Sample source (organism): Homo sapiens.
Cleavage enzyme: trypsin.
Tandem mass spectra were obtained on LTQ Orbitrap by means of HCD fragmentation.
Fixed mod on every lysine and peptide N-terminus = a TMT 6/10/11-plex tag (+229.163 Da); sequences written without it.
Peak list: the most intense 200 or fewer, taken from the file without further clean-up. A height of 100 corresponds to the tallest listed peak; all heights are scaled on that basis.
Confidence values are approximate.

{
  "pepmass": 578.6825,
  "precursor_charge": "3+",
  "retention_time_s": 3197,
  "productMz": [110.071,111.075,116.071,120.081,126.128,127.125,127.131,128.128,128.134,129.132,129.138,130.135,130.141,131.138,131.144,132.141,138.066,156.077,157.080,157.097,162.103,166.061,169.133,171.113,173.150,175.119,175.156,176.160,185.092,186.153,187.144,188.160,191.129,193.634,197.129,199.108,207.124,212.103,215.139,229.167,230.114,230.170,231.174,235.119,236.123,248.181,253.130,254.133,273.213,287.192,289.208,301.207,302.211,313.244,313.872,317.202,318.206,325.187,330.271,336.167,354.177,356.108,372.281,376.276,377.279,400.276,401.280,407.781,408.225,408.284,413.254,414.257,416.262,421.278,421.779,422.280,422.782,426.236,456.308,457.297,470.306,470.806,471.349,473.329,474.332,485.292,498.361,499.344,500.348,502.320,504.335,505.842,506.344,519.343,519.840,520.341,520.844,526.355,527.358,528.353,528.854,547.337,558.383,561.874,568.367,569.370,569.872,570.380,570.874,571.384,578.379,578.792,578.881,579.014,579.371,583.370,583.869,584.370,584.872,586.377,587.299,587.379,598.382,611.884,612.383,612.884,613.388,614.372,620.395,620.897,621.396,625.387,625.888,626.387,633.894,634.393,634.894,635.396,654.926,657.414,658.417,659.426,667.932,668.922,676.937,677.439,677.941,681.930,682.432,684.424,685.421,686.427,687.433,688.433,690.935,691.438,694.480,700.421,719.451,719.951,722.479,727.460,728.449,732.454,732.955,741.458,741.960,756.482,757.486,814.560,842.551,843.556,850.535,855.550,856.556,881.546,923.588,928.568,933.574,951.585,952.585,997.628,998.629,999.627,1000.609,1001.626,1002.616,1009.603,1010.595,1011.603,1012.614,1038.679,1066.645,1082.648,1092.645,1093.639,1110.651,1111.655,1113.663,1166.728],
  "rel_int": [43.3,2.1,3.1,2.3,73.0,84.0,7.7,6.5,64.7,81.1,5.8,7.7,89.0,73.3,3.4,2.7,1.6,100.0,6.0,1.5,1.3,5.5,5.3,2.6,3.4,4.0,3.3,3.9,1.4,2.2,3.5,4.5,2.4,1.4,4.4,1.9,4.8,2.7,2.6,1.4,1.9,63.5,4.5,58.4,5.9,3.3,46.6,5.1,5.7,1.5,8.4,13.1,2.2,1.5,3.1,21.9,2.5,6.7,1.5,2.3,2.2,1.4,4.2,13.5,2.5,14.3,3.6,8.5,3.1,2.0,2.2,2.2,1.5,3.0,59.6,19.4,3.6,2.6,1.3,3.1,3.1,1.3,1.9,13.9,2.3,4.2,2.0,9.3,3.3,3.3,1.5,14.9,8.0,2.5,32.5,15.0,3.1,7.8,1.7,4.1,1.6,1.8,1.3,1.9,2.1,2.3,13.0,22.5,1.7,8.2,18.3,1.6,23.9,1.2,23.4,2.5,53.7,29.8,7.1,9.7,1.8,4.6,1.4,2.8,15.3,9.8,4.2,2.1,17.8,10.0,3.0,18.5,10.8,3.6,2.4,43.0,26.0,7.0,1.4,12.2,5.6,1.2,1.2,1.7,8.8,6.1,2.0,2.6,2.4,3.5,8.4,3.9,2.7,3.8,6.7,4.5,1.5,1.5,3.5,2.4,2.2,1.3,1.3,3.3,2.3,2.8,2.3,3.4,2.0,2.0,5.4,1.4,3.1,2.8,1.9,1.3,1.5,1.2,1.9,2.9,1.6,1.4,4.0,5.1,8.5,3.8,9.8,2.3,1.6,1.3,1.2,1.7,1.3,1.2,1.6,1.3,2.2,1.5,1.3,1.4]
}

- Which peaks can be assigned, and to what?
  m/z 156.077: y1
m/z 253.130: y2
m/z 354.177: y3
m/z 317.202: b1
m/z 485.292: b3
m/z 842.551: b4
m/z 421.779: b4++
m/z 470.306: b5++
m/z 1038.679: b6
m/z 519.840: b6++
m/z 1166.728: b7
m/z 583.869: b7++
m/z 634.393: b8++
m/z 690.935: b9++
m/z 741.458: b10++
m/z 138.066: y1-H2O
m/z 235.119: y2-H2O
m/z 336.167: y3-H2O
m/z 700.421: y11-H2O++
m/z 681.930: b9-H2O++
m/z 732.454: b10-H2O++
m/z 289.208: a1
m/z 457.297: a3
m/z 814.560: a4
m/z 169.133: internal PV-CO
m/z 171.113: internal TP-CO
m/z 187.144: internal TI-CO
m/z 197.129: internal PV
m/z 199.108: internal TP
m/z 212.103: internal QT-H2O
m/z 215.139: internal TI
m/z 230.114: internal QT
m/z 325.187: internal PVQ
m/z 426.236: internal PVQT
m/z 526.355: internal PAK
m/z 722.479: internal PAKPV
m/z 850.535: internal PAKPVQ
m/z 110.071: H immonium
m/z 230.170: whole tag
m/z 126.128: tag reporter
m/z 127.125: tag reporter
m/z 127.131: tag reporter
m/z 128.128: tag reporter
m/z 128.134: tag reporter
m/z 129.132: tag reporter
m/z 129.138: tag reporter
m/z 130.135: tag reporter
m/z 130.141: tag reporter
m/z 131.138: tag reporter
m/z 131.144: tag reporter
m/z 111.075: H immonium M+1
m/z 132.141: tag reporter M+1
m/z 157.080: y1 M+1
m/z 231.174: whole tag M+1
m/z 236.123: y2-H2O M+1
m/z 254.133: y2 M+1
m/z 318.206: b1 M+1
m/z 422.280: b4++ M+1
m/z 422.782: b4++ M+2
m/z 470.806: b5++ M+1
m/z 520.341: b6++ M+1
m/z 520.844: b6++ M+2
m/z 527.358: internal PAK M+1
m/z 584.370: b7++ M+1
m/z 584.872: b7++ M+2
m/z 634.894: b8++ M+1
m/z 635.396: b8++ M+2
m/z 682.432: b9-H2O++ M+1
m/z 691.438: b9++ M+1
m/z 732.955: b10-H2O++ M+1
m/z 741.960: b10++ M+1
m/z 843.556: b4 M+1

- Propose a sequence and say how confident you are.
  SPAKPVQTITPH
Estimated confidence: 0.99
Competing matches: nothing close

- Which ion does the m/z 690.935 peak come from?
  mz=690.935; ion=b9++; description=the first 9 residues (SPAKPVQTI), charge 2+

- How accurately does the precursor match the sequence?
  From the calculated m/z, 578.6820, an error of +0.9 ppm follows.

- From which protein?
  Syntaxin-binding protein 5 (STXBP5, Q5T5C0), residues 268 to 279.